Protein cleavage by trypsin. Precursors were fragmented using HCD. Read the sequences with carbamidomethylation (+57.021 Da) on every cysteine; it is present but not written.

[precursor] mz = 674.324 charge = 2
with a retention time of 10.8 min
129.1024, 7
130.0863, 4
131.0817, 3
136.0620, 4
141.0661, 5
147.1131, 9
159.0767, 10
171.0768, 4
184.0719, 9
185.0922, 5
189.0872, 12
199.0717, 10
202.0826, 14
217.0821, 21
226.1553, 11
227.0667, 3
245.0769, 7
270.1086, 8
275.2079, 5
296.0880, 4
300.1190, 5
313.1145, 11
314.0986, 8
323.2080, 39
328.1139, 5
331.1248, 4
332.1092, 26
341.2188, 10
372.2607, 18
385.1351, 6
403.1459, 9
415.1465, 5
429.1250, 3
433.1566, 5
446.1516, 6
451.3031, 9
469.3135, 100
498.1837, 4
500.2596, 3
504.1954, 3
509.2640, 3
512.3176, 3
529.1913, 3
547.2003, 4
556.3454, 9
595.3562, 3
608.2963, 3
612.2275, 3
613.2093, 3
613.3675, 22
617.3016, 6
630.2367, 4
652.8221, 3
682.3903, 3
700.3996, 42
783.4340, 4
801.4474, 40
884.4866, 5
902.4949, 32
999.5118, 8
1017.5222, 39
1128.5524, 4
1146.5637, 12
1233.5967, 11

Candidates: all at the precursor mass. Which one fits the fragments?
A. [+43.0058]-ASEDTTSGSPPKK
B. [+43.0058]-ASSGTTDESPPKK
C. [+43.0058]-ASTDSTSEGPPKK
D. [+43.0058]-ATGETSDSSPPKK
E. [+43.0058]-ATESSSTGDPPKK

The answer is A. The b and y ions that match come to 18 for A, 9 for B, 8 for C, 7 for D and 6 for E.

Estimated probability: 0.99
Peaks accounted for: y4 = 469.3135; y7 = 700.3996; y8 = 801.4474; y10 = 1017.5222; PPK internal = 323.2080; y9 = 902.4949; SED internal = 332.1092; y6 = 613.3675; SE internal = 217.0821; y3 = 372.2607; b2 = 202.0826; y11 = 1146.5637; TS internal = 189.0872; b3-H2O = 313.1145; PK internal = 226.1553; y12 = 1233.5967; SE-H2O internal = 199.0717; y5 = 556.3454; y1 = 147.1131; y4-H2O = 451.3031; b2-H2O = 184.0719; y10-H2O = 999.5118; SED-H2O internal = 314.0986; ED internal = 245.0769; y1-H2O = 129.1024; y12^2 = 617.3016; b4 = 446.1516; y2 = 275.2079; SEDT internal = 433.1566; y9-H2O = 884.4866; SP internal = 185.0922; y8-H2O = 783.4340; b6-H2O = 630.2367; b5 = 547.2003; y1-NH3 = 130.0863; y11-H2O = 1128.5524; b3 = 331.1248; TS-H2O internal = 171.0768; y10^2 = 509.2640; y12-H2O^2 = 608.2963; y7-H2O = 682.3903; y10-H2O^2 = 500.2596; y6-H2O = 595.3562; b5-H2O = 529.1913; ED-H2O internal = 227.0667